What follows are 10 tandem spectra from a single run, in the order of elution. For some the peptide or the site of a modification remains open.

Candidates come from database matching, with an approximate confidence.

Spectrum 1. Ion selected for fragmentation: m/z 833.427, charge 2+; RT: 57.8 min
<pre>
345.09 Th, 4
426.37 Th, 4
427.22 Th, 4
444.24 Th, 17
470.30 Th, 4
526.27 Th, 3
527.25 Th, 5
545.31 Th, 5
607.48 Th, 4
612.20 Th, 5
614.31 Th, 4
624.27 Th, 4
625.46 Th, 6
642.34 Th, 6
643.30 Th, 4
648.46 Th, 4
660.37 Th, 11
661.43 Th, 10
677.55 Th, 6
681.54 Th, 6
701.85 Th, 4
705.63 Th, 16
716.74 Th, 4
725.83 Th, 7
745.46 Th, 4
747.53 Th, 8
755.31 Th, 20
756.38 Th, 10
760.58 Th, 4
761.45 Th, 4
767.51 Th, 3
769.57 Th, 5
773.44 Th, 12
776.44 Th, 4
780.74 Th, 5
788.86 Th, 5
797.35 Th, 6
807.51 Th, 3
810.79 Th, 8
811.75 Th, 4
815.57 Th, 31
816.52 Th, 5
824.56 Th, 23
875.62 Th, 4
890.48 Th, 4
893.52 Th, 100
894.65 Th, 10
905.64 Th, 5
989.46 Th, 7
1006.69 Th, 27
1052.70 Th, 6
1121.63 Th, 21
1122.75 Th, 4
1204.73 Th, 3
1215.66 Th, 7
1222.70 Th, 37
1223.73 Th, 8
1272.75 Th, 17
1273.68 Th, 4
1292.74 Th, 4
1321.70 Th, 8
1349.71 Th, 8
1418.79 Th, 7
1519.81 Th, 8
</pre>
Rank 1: NTEVTDIPDH(cam)AVAVK, 50%; or NTEVTDIPD(cam)HAVAVK, 20%; or something unlisted, 30%
Peaks accounted for (first sequence):
345.09,b3
426.37,b4-H2O
427.22,b4-NH3
444.24,b4
470.30,y5-NH3
527.25,b5-H2O
545.31,b5
642.34,b6-H2O
660.37,b6
681.54,y6
745.46,a7
755.31,b7-H2O
773.44,b7
776.44,y14 2+
824.56,prec-H2O 2+
875.62,y8-H2O
893.52,y8
894.65,y8 isotope
1006.69,y9
1121.63,y10
1122.75,y10 isotope
1204.73,y11-H2O
1222.70,y11
1223.73,y11 isotope
1349.71,b12
1519.81,b14

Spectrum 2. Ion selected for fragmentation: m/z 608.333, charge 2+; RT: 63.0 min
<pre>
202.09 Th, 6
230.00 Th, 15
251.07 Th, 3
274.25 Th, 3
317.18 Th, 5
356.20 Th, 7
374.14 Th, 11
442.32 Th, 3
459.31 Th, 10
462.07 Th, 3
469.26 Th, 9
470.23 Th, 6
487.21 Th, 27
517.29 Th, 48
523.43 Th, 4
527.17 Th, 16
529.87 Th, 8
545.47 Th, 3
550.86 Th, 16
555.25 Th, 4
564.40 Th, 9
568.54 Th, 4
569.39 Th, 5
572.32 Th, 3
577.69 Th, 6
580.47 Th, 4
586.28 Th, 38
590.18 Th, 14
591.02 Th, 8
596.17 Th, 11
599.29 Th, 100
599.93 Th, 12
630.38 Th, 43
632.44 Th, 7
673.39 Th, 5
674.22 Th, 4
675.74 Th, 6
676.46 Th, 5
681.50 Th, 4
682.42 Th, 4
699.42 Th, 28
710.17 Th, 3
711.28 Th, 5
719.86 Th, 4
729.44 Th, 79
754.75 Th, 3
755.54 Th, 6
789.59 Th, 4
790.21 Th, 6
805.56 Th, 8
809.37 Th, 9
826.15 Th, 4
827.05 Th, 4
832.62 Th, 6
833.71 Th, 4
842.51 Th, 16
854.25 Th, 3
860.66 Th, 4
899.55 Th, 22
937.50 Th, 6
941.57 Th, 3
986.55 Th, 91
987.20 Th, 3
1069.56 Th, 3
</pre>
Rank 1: (cam)-TASGIVLPDSAK, 50%; or something unlisted, 50%
Peaks accounted for:
202.09,a2
230.00,b2
317.18,b3
356.20,b4-H2O
374.14,b4
459.31,a5
469.26,b5-H2O
487.21,b5
517.29,y5
586.28,b6
599.29,prec-H2O 2+
630.38,y6
681.50,b7-H2O
699.42,b7
729.44,y7
842.51,y8
899.55,y9
986.55,y10
1069.56,b11

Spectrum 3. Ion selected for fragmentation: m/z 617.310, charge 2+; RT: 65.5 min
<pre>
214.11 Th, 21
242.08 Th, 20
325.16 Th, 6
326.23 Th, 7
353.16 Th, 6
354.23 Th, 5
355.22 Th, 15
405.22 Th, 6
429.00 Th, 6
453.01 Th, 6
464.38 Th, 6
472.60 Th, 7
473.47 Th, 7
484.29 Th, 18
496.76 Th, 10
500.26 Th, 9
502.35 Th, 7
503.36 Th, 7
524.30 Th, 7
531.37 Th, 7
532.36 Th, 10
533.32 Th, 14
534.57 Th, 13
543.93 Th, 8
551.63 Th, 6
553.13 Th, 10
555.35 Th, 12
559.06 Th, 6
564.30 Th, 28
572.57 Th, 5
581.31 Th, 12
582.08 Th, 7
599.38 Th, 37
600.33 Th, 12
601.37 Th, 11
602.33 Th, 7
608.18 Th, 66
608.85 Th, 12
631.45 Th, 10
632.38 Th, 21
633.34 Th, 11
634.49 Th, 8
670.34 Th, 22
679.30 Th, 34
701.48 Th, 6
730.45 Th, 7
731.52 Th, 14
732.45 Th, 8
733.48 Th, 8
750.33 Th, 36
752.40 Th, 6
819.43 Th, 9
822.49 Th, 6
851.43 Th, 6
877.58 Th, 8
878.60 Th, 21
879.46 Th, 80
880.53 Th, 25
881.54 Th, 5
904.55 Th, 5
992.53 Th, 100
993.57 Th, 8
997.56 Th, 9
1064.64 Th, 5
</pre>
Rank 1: (cam)-ALLEADPEYR, 70%; or something unlisted, 30%
Peaks accounted for:
214.11,a2
242.08,b2
355.22,b3
484.29,b4
496.76,y8 2+
555.35,b5
564.30,y4
608.18,prec-H2O 2+
670.34,b6
679.30,y5
750.33,y6
879.46,y7
880.53,y7 isotope
992.53,y8
993.57,y8 isotope

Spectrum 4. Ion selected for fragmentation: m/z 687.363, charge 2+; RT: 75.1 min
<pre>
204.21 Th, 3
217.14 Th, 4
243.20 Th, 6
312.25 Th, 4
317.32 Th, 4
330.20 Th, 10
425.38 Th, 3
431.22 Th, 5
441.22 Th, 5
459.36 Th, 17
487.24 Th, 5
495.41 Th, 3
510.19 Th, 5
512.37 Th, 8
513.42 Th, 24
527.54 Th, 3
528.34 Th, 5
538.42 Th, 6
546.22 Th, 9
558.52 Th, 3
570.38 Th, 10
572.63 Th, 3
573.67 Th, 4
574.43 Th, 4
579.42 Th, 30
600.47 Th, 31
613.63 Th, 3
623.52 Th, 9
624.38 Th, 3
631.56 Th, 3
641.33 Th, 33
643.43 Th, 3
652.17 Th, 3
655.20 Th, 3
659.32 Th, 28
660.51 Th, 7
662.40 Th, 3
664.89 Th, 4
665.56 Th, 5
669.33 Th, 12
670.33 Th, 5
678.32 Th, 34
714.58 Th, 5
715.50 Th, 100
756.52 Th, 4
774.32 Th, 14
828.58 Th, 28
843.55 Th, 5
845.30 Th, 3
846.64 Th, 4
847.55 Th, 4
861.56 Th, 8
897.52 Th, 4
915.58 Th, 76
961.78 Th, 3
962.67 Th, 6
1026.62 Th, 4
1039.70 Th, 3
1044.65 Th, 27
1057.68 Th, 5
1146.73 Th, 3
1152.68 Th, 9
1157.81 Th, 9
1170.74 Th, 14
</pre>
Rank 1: none found

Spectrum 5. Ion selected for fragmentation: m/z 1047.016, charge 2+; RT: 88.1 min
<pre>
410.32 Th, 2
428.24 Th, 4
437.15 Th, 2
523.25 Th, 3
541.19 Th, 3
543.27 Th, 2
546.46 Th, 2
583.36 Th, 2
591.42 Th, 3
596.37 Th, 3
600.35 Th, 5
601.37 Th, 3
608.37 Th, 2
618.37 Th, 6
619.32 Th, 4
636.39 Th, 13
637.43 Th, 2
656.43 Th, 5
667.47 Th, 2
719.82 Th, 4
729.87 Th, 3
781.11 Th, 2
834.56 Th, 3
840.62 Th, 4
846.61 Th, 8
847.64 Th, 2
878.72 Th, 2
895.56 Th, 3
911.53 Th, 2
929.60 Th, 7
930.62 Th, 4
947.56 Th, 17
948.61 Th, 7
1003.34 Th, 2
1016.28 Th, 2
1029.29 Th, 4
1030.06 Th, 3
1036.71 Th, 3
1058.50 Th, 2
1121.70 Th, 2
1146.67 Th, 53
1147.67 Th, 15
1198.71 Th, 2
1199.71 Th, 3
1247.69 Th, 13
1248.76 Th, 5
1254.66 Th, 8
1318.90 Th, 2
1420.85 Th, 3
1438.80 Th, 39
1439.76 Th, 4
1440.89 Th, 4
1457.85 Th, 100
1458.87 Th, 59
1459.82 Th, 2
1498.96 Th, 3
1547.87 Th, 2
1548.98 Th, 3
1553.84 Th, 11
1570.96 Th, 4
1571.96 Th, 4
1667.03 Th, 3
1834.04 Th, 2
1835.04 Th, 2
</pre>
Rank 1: YSSGQIPLTPSGEMVNGDIK, 90%
Protein: 2-iminobutanoate/2-iminopropanoate deaminase (ridA, P37552); Location: 28-47; Termini: one end was not made by the enzyme
Peaks accounted for:
523.25,b5
546.46,y5
608.37,a6
618.37,b6-H2O
636.39,b6
637.43,b6 isotope
846.61,b8
847.64,b8 isotope
929.60,b9-H2O
947.56,b9
948.61,b9 isotope
1146.67,y11
1147.67,y11 isotope
1247.69,y12
1248.76,y12 isotope
1420.85,a14
1457.85,y14
1458.87,y14 isotope
1547.87,b15
1553.84,y15-NH3
1570.96,y15
1571.96,y15 isotope

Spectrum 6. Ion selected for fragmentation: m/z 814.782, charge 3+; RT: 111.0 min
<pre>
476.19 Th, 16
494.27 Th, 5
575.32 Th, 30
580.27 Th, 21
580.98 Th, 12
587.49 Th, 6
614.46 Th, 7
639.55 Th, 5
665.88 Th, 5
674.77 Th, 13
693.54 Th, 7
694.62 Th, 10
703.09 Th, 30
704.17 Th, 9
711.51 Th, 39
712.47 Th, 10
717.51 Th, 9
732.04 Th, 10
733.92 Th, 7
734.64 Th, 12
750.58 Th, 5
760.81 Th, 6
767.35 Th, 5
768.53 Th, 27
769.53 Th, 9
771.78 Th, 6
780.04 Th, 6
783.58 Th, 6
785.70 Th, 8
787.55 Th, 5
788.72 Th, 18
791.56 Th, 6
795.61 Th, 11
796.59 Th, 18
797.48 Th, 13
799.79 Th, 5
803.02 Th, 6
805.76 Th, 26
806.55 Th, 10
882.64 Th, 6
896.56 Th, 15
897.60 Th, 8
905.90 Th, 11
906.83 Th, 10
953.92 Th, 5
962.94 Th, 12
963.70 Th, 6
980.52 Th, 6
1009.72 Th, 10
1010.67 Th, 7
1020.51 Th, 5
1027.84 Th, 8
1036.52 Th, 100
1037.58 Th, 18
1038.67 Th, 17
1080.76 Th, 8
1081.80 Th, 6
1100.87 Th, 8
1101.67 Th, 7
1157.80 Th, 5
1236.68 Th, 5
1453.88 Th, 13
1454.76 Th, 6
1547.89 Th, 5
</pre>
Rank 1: ELFELYKDPNLAIK(cam)PPQLEK, 70%; or something unlisted, 30%
Peaks accounted for:
693.54,y6-H2O
703.09,y12 2+
711.51,y6
712.47,y6 isotope
717.51,b12 2+
795.61,b6
896.56,y7
897.60,y7 isotope
905.90,y15 2+ or b15-H2O 2+
962.94,y16 2+
1009.72,y8
1010.67,y8 isotope
1020.51,b8-H2O
1080.76,y9
1081.80,y9 isotope
1100.87,y18 2+

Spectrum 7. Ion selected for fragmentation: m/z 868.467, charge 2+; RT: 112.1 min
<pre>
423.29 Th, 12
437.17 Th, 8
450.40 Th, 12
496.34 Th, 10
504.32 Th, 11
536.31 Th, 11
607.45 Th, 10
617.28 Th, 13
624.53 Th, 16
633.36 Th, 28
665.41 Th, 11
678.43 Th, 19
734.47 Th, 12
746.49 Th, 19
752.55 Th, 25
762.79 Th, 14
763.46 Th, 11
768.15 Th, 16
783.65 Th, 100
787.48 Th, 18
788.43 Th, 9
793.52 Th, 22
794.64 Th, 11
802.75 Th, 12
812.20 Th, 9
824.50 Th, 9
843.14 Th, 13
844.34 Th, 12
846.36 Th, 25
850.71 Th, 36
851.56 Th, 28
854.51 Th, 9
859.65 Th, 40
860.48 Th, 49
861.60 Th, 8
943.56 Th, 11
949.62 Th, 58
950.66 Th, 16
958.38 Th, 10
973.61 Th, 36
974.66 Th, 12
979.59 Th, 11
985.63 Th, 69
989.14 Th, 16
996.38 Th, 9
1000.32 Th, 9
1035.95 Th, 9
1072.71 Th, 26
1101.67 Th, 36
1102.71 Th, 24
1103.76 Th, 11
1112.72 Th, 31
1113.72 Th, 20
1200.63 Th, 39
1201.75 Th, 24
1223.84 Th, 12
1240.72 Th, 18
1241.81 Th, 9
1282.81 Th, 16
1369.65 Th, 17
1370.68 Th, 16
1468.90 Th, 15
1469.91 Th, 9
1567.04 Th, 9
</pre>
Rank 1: (cam)-LPVEQYGVDAAILYK, 70%; or something unlisted, 30%
Peaks accounted for:
423.29,y3
496.34,b4
536.31,y4
607.45,y5
624.53,b5
678.43,y6
783.65,y14 2+
787.48,b6
788.43,b6 isotope
793.52,y7
794.64,y7 isotope
859.65,prec-H2O 2+
943.56,b8
949.62,y9
950.66,y9 isotope
1101.67,a10
1112.72,y10
1113.72,y10 isotope
1200.63,b11
1201.75,b11 isotope
1240.72,y11
1241.81,y11 isotope
1369.65,y12
1370.68,y12 isotope
1468.90,y13
1469.91,y13 isotope

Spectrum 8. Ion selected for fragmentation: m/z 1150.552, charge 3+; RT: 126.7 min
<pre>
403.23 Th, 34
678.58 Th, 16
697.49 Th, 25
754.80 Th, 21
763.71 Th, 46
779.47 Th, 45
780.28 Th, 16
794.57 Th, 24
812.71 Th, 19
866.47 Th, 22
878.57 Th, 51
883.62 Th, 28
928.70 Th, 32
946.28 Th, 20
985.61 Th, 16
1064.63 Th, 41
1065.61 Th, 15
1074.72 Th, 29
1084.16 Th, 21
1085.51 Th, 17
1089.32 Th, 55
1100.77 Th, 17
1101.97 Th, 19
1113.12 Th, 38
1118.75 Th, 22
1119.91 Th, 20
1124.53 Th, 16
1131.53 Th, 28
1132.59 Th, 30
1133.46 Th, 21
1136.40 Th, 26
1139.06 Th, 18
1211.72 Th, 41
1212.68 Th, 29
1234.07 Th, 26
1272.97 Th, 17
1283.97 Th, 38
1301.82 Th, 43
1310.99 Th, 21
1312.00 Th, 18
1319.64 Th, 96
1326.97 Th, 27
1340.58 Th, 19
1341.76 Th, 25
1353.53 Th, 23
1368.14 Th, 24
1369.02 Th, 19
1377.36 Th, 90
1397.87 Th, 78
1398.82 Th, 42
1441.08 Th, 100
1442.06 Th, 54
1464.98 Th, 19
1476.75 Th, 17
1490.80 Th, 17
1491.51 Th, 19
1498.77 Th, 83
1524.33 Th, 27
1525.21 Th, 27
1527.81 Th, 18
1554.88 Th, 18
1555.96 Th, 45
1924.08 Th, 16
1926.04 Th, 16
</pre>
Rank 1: IAGVIDKDATFGIYEN(deam)TDKGEFWVFNDNGGR, 75%; or something unlisted, 25%
Peaks accounted for:
403.23,y4
697.49,b7
754.80,y19 3+
763.71,y13 2+
779.47,y7
780.28,y7 isotope
794.57,b8-H2O
812.71,b8
878.57,y8
883.62,b9
1064.63,y9
1065.61,y9 isotope
1089.32,y29 3+
1113.12,y30 3+
1131.53,y19 2+
1211.72,y10
1212.68,y10 isotope
1301.82,b13
1319.64,y23 2+
1340.58,y11
1377.36,y24 2+
1397.87,y12
1398.82,y12 isotope
1441.08,y25 2+
1464.98,b14
1498.77,y26 2+
1524.33,b27 2+

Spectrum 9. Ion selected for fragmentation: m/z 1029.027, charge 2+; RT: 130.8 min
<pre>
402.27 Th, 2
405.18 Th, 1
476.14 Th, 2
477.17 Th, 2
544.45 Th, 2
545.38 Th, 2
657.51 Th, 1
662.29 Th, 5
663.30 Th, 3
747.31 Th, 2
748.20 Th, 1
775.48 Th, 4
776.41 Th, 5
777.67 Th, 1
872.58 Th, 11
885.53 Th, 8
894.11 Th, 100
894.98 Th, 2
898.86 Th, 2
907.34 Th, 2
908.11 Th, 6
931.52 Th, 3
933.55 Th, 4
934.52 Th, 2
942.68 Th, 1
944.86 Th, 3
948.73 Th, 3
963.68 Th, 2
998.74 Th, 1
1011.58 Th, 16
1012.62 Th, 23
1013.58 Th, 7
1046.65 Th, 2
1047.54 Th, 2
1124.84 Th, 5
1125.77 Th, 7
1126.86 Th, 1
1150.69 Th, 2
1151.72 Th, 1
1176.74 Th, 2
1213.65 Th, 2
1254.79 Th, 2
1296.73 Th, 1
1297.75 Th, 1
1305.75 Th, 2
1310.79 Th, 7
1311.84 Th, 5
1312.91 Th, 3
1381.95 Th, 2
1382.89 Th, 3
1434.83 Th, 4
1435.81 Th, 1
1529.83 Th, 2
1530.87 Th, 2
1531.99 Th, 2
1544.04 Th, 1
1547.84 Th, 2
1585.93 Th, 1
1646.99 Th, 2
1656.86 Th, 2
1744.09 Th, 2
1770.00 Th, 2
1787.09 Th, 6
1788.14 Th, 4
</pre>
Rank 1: (cam)-ITPC(cam)FAGELPEQLAALNR, 35%; or something unlisted, 65%
Peaks accounted for:
544.45,y5
657.51,y6
776.41,a7
933.55,b8
934.52,b8 isotope
1011.58,y9
1046.65,b9
1124.84,y10
1125.77,b10-H2O
1126.86,b10-H2O isotope
1254.79,b11-H2O
1310.79,y12
1311.84,y12 isotope
1382.89,b12-H2O

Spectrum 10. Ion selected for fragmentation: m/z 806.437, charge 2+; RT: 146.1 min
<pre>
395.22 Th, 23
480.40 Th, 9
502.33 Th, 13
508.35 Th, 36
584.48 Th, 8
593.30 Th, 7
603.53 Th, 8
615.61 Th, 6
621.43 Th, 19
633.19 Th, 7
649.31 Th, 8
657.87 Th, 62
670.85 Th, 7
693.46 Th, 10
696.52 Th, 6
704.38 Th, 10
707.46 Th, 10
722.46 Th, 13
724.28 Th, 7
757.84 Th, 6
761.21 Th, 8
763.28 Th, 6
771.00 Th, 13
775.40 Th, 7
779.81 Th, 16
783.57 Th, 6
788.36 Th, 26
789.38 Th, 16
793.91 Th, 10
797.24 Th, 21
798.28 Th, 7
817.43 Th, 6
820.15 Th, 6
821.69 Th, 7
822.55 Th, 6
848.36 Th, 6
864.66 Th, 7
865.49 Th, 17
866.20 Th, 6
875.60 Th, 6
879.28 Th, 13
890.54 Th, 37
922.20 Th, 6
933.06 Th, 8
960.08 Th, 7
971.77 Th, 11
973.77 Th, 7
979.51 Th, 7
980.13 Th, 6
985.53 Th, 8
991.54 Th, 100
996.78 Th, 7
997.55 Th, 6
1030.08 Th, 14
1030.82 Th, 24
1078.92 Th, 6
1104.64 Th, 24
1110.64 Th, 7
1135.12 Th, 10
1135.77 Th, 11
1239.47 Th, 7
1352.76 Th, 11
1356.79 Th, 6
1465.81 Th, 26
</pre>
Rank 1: (+26)-VGDPLITC(cam)DLELIK, 90%
Protein: Phosphotransferase enzyme IIA component PtsA (ptsA, P50829); Location: 113-126
Peaks accounted for:
395.22,b4
480.40,a5
502.33,y4
508.35,b5
603.53,b6-H2O
621.43,b6
657.87,y11 2+
704.38,b7-H2O
722.46,b7
890.54,y7
979.51,b9-H2O
991.54,y8
997.55,b9
1104.64,y9
1110.64,b10
1352.76,b12
1465.81,b13

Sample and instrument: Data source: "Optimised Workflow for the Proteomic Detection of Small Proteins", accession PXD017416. The sample under study is from Bacillus subtilis subsp. subtilis str. 168. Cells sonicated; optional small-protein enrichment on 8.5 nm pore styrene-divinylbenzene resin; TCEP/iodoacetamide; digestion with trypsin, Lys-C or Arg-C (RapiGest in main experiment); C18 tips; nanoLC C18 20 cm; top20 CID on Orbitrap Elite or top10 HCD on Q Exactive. Proteolysis was carried out with trypsin. MS2 fragmentation method: CID. Fragments were measured at unit resolution, so match them within 0.5 m/z.